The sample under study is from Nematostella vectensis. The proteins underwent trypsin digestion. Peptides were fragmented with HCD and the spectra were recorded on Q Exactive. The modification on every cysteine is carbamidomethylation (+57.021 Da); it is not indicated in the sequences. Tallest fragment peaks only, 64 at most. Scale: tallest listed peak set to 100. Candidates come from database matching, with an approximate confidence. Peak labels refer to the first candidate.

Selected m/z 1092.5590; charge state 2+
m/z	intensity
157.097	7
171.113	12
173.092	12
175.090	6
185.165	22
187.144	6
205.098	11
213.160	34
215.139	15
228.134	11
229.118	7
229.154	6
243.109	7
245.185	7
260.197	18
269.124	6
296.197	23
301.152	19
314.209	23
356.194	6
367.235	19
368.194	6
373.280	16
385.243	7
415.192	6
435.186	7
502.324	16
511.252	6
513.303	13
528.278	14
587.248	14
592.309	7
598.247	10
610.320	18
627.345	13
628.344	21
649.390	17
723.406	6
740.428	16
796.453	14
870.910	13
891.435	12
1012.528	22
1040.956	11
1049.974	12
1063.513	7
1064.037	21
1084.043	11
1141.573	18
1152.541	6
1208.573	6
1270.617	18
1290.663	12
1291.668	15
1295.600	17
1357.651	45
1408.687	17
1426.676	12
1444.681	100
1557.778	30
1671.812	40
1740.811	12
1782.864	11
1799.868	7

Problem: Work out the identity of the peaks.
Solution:
260.20: y2
373.28: y3
502.32: y4
649.39: y5
796.45: y6
1012.53: y8
1141.57: y9
1270.62: y10
1357.65: y11
1444.68: y12
1557.78: y13
1671.81: y14
1799.87: y15
213.16: b2
314.21: b3
385.24: b4
513.30: b5
627.35: b6
740.43: b7
1426.68: y12-H2O
891.44: y15-H2O²⁺
296.20: b3-H2O
367.24: b4-H2O
610.32: b6-NH3
723.41: b7-NH3
185.17: a2
1084.04: parent-NH3²⁺
173.09: int(TA)
187.14: int(LT-CO)
215.14: int(LT)
228.13: int(NL)
243.11: int(QN)
301.15: int(TAQ)
356.19: int(QNL)
415.19: int(TAQN)

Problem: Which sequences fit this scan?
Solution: VLTAQNLSSEESEFFELLK
Chance of being right: 99%

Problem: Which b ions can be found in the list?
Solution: b2, b3, b4, b5, b6 and b7.

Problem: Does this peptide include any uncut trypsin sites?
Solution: No site was missed.

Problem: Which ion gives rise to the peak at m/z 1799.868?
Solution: Peak at m/z 1799.868, assigned y15: the last 15 residues (QNLSSEESEFFELLK), charge 1+.

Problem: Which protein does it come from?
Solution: poly(A)-specific ribonuclease (NEMVEDRAFT_v1g189578, A7SGF4), residues 165 to 183.